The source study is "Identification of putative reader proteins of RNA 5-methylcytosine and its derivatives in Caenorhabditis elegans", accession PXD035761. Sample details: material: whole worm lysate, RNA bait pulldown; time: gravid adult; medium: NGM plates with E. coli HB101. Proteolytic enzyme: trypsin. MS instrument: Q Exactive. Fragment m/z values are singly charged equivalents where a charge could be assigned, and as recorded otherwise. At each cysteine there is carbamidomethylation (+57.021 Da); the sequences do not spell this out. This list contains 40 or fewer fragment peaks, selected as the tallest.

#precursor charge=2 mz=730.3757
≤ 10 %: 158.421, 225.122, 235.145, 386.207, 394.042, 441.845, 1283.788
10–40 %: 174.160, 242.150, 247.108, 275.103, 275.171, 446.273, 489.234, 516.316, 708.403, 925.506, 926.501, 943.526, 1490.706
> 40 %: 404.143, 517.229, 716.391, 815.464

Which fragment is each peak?
y2 = 275.171, y4 = 516.316, y6 = 716.391, y7 = 815.464, y8 = 943.526, b2 = 275.103, b3 = 404.143, b4 = 517.229, y3-17 = 386.207, y8-18 = 925.506, y8-17 = 926.501, a2 = 247.108, a4 = 489.234, internal IQ = 242.150

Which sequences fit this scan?
[Gln->pyro-Glu]-QYEIQVAELQQK
Confidence in the match: 99%
Other contenders: none

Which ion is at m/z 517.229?
Peak m/z 517.229 -> b4: the first 4 residues (QYEI), charge 1+.

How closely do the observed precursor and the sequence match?
m/z calculated: 730.3750. Resulting error: +1.0 ppm.

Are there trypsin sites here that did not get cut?
It has none.